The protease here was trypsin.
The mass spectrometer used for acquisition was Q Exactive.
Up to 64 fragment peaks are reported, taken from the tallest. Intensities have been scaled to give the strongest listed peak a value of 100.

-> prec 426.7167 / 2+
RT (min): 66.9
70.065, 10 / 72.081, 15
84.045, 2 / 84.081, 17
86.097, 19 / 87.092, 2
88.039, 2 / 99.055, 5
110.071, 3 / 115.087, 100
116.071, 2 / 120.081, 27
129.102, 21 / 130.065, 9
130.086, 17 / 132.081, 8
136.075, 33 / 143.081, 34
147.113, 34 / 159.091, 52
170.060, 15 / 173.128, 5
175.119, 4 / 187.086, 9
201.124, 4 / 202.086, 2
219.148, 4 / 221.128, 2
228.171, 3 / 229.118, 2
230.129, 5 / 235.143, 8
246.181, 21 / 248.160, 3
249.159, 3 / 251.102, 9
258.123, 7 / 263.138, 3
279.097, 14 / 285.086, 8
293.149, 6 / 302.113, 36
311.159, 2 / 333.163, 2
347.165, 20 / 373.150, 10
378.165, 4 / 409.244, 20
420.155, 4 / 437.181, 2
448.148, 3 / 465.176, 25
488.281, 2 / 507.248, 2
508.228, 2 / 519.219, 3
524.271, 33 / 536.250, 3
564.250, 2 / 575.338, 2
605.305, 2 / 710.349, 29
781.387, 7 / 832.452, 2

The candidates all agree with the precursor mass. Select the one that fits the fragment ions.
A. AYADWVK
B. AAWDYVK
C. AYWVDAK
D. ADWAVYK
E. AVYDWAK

The peptide is AAWDYVK (B). Matched b and y ions stand at 3 for A, 7 for B, 2 for C, 4 for D and 2 for E.

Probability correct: 99%
Fragment ions: y1 (147.113); y2 (246.181); y3 (409.244); y4 (524.271); y5 (710.349); y6 (781.387); b2 (143.081); y1-H2O (129.102); y1-NH3 (130.086); y2-H2O (228.171); y4-NH3 (507.248); y5-NH3^2 (347.165); a2 (115.087); int AW-CO (230.129); int YV-CO (235.143); int DY-CO (251.102); int AW (258.123); int YV (263.138); int DY (279.097); int WD (302.113); int AWD (373.150); int DYV (378.165); int WDY (465.176); imm. V (72.081); imm. K-NH3 (84.081); imm. D (88.039); imm. Y (136.075); imm. W (159.091)